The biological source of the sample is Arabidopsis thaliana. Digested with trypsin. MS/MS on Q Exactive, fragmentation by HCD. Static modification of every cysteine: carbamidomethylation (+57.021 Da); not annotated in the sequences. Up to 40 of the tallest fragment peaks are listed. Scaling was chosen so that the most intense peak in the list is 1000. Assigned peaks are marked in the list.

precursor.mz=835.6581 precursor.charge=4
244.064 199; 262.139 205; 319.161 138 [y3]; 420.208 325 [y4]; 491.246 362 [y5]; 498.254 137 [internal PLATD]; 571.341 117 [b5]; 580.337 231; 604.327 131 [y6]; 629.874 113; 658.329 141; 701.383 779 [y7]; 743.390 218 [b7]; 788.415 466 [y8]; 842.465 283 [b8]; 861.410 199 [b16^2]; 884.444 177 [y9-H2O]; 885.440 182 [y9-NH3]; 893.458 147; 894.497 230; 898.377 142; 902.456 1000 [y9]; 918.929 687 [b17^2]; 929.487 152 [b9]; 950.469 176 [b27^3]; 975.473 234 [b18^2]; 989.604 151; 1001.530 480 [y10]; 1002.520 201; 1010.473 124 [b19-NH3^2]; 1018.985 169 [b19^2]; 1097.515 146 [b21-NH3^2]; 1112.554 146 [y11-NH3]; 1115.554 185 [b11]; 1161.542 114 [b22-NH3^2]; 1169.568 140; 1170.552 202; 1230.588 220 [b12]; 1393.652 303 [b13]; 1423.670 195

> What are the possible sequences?
KLTLDGDVSGEDYKAEDISSSQVNSPLATDGK, near certain

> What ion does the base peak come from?
The signal at m/z 902.456 is annotated y9: the last 9 residues (NSPLATDGK), charge 1+.

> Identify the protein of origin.
F18O14.25 (Q9LN45), residues 79 to 110; it is shared, with other genes numbering 1.

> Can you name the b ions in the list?
b5, b7, b8, b9, b11, b12, b13, b16, b17, b18, b19 and b27.

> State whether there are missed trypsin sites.
Uncut after K1 and K14; total 2.